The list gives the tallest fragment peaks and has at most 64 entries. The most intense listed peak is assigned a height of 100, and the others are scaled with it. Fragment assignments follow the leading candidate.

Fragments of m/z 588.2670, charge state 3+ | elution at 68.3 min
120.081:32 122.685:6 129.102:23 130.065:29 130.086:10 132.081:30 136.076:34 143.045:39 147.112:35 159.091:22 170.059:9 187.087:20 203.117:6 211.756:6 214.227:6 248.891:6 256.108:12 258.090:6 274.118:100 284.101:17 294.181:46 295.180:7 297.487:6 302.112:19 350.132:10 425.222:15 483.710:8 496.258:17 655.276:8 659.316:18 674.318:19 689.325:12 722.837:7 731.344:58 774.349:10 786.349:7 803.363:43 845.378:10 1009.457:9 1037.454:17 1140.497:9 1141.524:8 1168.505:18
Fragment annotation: 147.112 = y1 +K, 294.181 = y2 +F, 425.222 = y3 +M, 496.258 = y4 +A, 659.316 = y5 +Y, 774.349 = y6 +D, 845.378 = y7 +A, 674.318 = y12++, 731.344 = y13++ +N, 302.112 = b2 +DW, 129.102 = y1-H2O, 130.086 = y1-NH3, 722.837 = y13-NH3++, 284.101 = b2-H2O, 274.118 = a2, 350.132 = internal ADY, 120.081 = imm(F), 136.076 = imm(Y), 159.091 = imm(W)
Interpretation: DWNGRTSTADYAMFK, 99%
Formula: C77H111N21O25S
Theoretical neutral mass: 1761.7781 Da
Backbone bonds with an ion: 9 of 14
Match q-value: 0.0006
Protein match: Fibrinogen gamma chain (FGG, P02679)
Residues: 278-292
Species: Homo sapiens
Peptide ends: one end was not made by the enzyme
Stretches of unproven order: D1-W2, G4-T8

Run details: Taxonomy: Homo sapiens. The sample: material: L-PRF conditioned medium; extract: conditioned medium, 3 kDa ultrafiltration. The peptides result from digestion with trypsin. The measurements used LTQ Orbitrap Elite as the mass spectrometer and HCD for fragmentation.